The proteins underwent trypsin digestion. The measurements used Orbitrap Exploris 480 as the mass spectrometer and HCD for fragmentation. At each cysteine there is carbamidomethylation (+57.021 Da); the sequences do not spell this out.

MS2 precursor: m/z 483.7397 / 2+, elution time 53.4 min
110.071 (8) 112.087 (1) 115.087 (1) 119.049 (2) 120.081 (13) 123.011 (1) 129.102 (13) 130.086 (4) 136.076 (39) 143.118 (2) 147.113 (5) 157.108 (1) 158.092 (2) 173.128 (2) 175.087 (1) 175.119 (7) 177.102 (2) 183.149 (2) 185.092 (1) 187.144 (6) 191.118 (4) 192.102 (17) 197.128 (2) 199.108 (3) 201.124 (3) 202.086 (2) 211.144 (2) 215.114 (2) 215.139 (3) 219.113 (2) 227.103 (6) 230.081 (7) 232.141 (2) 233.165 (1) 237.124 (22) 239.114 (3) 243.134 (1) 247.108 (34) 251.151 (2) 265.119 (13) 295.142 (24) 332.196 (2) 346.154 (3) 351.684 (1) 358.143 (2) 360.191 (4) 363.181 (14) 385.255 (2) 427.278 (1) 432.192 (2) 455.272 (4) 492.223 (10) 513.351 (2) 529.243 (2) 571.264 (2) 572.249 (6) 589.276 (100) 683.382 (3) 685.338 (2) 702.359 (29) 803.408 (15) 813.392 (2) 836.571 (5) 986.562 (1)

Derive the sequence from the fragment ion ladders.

At charge 2+, a precursor m/z of 483.7397 gives a neutral mass of 965.465 Da.

y series, C-terminal end first, starting from the mass of water plus a proton (19.018):
y1 175.119: +156.101 = R
y2 232.141: +57.022 = G
y3 363.181: +131.040 = M
y4 492.223: +129.042 = E
y5 589.276: +97.053 = P
y6 702.359: +113.083 = L/I
y7 803.408: +101.049 = T
The whole peptide (MH+) lies 163.06 above the last y ion, matching Y

The match is YTLPEMGR (calculated mass 965.464 Da). Caveat: nothing in these steps tells L from I.

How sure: confident
Peak labels: Imm-R-17 (112.087); Imm-Y (136.076); y_1-18 (157.108); y_1-17 (158.092); y_1 (175.119); int LP-28 (183.149); int TL-28 (187.144); int TL-18 (197.128); int PE-28 (199.108); int LP (211.144); y_2-17 (215.114); int TL (215.139); int PE (227.103); y_2 (232.141); a_2 (237.124); b_2-18 (247.108); b_2 (265.119); y_5^2+ (295.142); y_3-17 (346.154); y_6^2+ (351.684); int PEM (358.143); b_3-18 (360.191); y_3 (363.181); y_4 (492.223); y_5-18 (571.264); y_5-17 (572.249); y_5 (589.276); y_6-17 (685.338); y_6 (702.359); y_7 (803.408)